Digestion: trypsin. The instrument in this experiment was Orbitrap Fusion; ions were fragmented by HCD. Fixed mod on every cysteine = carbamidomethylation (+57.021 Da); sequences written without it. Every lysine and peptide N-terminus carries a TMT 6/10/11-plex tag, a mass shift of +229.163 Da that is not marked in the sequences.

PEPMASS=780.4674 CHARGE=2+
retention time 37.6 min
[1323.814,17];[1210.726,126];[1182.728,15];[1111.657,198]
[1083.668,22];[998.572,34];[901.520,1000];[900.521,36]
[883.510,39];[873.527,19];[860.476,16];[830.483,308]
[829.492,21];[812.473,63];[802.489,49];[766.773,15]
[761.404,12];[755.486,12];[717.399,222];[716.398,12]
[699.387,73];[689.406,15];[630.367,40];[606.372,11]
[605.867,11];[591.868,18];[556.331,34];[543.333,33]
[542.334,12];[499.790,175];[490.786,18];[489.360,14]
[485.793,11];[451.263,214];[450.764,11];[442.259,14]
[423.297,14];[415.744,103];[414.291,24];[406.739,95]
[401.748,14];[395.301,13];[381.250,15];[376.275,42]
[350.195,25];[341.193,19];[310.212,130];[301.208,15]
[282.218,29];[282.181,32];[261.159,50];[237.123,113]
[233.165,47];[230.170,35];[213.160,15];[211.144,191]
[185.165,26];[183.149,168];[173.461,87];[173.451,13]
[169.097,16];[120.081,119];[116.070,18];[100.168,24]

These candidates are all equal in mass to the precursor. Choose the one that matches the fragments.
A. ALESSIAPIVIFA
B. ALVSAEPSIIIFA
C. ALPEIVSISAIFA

The answer is A.

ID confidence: 0.99
Fragment assignments: y2 at 237.123, b1 at 301.208, b2 at 414.291, b3 at 543.333, b4 at 630.367, b5 at 717.399, b6 at 830.483, b7 at 901.520, b8 at 998.572, b9 at 1111.657, b10 at 1210.726, b11 at 1323.814, b5-H2O at 699.387, b6-H2O at 812.473, b7-H2O at 883.510, a5 at 689.406, a6 at 802.489, a7 at 873.527, a9 at 1083.668, a10 at 1182.728, internal-AP at 169.097, internal-PI-CO at 183.149, internal-IV-CO at 185.165, internal-PI at 211.144, internal-IV at 213.160, internal-IF-CO at 233.165, internal-IF at 261.159, internal-IAP at 282.181, internal-PIV at 310.212, internal-APIV at 381.250, internal-PIVI at 423.297, imm. F at 120.081, cleaved tag at 230.170